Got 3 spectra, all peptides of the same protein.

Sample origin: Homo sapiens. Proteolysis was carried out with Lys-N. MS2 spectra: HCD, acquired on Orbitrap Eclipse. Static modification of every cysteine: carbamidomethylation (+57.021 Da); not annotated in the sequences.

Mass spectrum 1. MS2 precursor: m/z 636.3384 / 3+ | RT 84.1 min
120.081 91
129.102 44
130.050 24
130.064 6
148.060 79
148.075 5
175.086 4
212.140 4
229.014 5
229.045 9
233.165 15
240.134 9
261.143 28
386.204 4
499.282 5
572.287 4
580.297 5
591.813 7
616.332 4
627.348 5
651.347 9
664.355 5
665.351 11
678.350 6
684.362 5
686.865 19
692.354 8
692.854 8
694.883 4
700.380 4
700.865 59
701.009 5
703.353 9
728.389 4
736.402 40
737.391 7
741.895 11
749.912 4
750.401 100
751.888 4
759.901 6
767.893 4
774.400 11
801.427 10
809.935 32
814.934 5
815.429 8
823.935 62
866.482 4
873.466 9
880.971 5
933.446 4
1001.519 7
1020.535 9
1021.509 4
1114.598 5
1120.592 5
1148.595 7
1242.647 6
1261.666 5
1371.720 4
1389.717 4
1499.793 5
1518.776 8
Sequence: KEQLQGLNDRFAVFIE (confidence 0.99)
Fragment annotation:
120.081: imm F
130.050: y_1-H2O
148.060: y_1
240.134: b_2-H2O
261.143: y_2
386.204: b_3
499.282: b_4
591.813: b_10++
627.348: b_5
665.351: b_11++
684.362: b_6
692.354: b_12-NH3++
692.854: b_12-NH3++ 13C
700.865: b_12++
741.895: b_13-NH3++
750.401: b_13++
814.934: b_14-H2O++
815.429: b_14-NH3++
823.935: b_14++
1499.793: b_13

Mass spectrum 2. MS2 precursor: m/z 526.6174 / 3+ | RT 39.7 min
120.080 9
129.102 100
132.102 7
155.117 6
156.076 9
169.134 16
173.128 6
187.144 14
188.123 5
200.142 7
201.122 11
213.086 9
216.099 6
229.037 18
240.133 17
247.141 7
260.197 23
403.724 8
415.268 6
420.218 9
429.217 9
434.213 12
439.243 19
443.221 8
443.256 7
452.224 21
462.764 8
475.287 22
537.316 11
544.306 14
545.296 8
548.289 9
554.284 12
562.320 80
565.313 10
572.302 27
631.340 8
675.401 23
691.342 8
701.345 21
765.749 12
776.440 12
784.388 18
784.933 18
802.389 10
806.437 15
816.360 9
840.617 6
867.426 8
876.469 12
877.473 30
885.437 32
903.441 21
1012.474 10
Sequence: KSNIEETTISSQKI (confidence 0.99)
Fragment annotation:
132.102: y_1
173.128: IS-CO internal
201.122: IS internal
216.099: SQ internal
260.197: y_2
415.268: a_4
443.221: b_8-H2O++
443.256: b_4
452.224: b_8++
475.287: y_4
544.306: y_5-H2O
545.296: y_5-NH3
562.320: y_5
572.302: b_5
675.401: y_6
701.345: b_6
784.388: b_7-H2O
802.389: b_7
885.437: b_8-H2O
903.441: b_8

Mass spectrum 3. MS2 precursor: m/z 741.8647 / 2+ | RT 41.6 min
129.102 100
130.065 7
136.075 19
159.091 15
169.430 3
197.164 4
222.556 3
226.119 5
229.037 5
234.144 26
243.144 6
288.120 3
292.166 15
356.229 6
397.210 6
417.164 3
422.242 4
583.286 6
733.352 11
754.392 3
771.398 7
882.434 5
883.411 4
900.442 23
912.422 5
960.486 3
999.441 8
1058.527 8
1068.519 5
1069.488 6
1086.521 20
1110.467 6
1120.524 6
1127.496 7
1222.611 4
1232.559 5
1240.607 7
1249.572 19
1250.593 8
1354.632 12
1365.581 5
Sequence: KNLQSAEEWYKS (confidence 0.99)
Fragment annotation:
136.075: imm Y
159.091: imm W
226.119: b_2-NH3
234.144: y_2
243.144: b_2
288.120: SAE internal
292.166: YK internal
356.229: b_3
397.210: y_3
417.164: SAEE internal
583.286: y_4
733.352: p-NH3++
771.398: b_7
882.434: b_8-H2O
883.411: b_8-NH3
900.442: b_8
999.441: y_8
1058.527: a_9
1068.519: b_9-H2O
1069.488: b_9-NH3
1086.521: b_9
1110.467: y_9-NH3
1127.496: y_9
1232.559: b_10-NH3
1249.572: b_10
1354.632: y_11

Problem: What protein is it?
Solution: Alpha-internexin (INA, Q16352).

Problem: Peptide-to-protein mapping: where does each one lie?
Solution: KEQLQGLNDRFAVFIE (95-110), KNLQSAEEWYKS (278-289), KSNIEETTISSQKI (486-499).

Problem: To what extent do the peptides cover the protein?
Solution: The peptides cover 42 of the 499 residues, i.e. 8%.